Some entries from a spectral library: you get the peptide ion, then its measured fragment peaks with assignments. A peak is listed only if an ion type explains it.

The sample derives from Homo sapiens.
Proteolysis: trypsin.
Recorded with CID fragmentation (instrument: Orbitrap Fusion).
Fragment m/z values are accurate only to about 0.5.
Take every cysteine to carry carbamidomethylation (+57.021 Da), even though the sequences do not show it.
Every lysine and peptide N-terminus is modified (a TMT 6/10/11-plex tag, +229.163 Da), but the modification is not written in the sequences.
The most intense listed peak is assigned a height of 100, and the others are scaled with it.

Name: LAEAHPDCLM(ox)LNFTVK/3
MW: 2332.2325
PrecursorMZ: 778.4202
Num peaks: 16
376.33 23 y1
475.39 13 y2
482.43 14 b7^2+
543.40 12 b3
562.47 12 b8^2+
576.44 29 y3
614.49 15 b4
618.99 24 b9^2+
692.49 46 b10^2+
723.66 45 y4
748.97 32 b11^2+
751.63 100 b5
792.10 21 y11^2+
806.06 30 b12^2+
837.44 31 y5
879.89 15 b13^2+
How sure: secure, 99%

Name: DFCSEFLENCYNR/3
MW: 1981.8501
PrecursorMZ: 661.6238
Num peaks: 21
289.22 17 y2
363.91 10 y5^2+
428.49 9 y6^2+
452.32 30 y3
492.19 8 b2
508.58 84 b6^2+
558.60 30 y8^2+
565.14 100 b7^2+
595.30 8 y4-NH3
612.31 33 y4
613.34 10 y4 13C
620.28 11 b8-H2O^2+
709.30 17 y5-NH3
726.29 71 y5
739.30 11 b4
766.66 84 b10^2+
855.15 56 y6
856.16 35 y6 13C
868.24 70 b5
869.42 37 b5 13C
896.68 8 b12-NH3^2+
How sure: secure, 99%